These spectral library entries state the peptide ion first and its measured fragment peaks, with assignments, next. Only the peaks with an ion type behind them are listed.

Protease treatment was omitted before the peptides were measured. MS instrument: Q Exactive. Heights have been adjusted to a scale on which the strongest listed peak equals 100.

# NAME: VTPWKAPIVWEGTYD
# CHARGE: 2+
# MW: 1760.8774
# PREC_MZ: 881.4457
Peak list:
159.09:66 immonium W
173.13:39 a_2
201.12:37 b_2
270.11:10 internal EGT-H2O
288.12:7 internal EGT
297.11:100 y_2
310.21:25 internal PIV
373.15:6 internal WEG
381.25:11 internal APIV
398.16:5 y_3
412.23:57 internal PWK
437.17:23 y_4-H2O
474.20:7 internal WEGT
483.27:35 internal PWKA
513.28:6 internal TPWK
584.22:11 y_5
665.38:9 b_6-H2O
683.39:37 b_6
693.41:30 internal PWKAPI
752.29:17 y_6-H2O
770.30:26 y_6
781.39:17 y_13²⁺
893.53:20 b_8
992.60:26 b_9
1278.64:11 y_11
1307.71:9 b_11
1561.77:18 y_13
Confidence in the match: 0.99

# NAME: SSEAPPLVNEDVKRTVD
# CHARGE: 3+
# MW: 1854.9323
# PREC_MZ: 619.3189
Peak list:
141.10:4 internal AP-CO
147.08:10 a_2
157.06:14 b_2-H2O
169.10:4 internal AP
175.07:15 b_2
183.15:7 internal PL-CO
195.11:2 internal PP
199.07:4 internal SE-H2O
211.14:11 internal PL
217.08:9 internal SE
244.09:3 internal NE
286.10:29 b_3-H2O
304.11:14 b_3
308.20:7 internal PPL
357.14:7 b_4-H2O
359.22:3 y_6²⁺
375.15:8 b_4
490.26:4 y_4
587.81:3 y_10²⁺
613.64:7 parent-NH3³⁺
644.35:3 y_11²⁺
692.88:31 y_12²⁺
717.43:12 y_6
732.89:4 y_13-NH3²⁺
741.40:100 y_13²⁺
776.92:8 y_14²⁺
832.45:7 y_7
961.50:3 y_8
1075.54:23 y_9
1174.61:8 y_10
1287.70:3 y_11
1384.75:18 y_12
Confidence in the match: 0.99

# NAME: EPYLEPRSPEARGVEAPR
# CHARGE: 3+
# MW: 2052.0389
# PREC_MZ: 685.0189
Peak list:
175.12:8 y_1
199.11:4 a_2
209.09:6 b_2-H2O
233.13:6 internal PY-CO
255.15:9 y_2-NH3
261.12:3 internal PY
272.17:4 y_2
343.21:17 y_3
372.16:7 b_3-H2O
428.24:100 y_8²⁺
472.25:4 y_4
485.24:4 b_4-H2O
541.29:5 y_10²⁺
567.29:8 internal PRSPE
609.65:9 y_16³⁺
628.34:16 y_6
642.01:75 y_17³⁺
679.02:62 parent-H2O³⁺
702.87:30 y_13-NH3²⁺
711.39:12 y_13²⁺
767.39:10 y_14-NH3²⁺
791.41:2 b_14²⁺
823.93:10 y_15-NH3²⁺
846.92:7 b_15-H2O²⁺
855.93:8 b_15²⁺
882.44:8 b_16-H2O²⁺
905.47:12 y_16-NH3²⁺
939.97:5 b_17²⁺
1069.54:7 b_9
1170.58:5 a_10
1180.56:9 b_10-H2O
1198.58:30 b_10
Confidence in the match: 0.99

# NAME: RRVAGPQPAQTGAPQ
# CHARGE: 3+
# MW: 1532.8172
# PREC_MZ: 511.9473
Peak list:
147.08:22 y_1
227.10:11 y_2-NH3
244.13:100 y_2
297.16:2 y_3-H2O
374.72:1 b_7-NH3²⁺
383.23:5 b_7²⁺
467.27:8 b_9²⁺
531.30:6 b_10²⁺
572.82:2 b_11-H2O²⁺
581.83:4 b_11²⁺
601.33:2 b_12-H2O²⁺
610.34:54 b_12²⁺
645.86:50 b_13²⁺
748.42:12 b_7-NH3
916.51:2 b_9-NH3
Confidence in the match: 0.99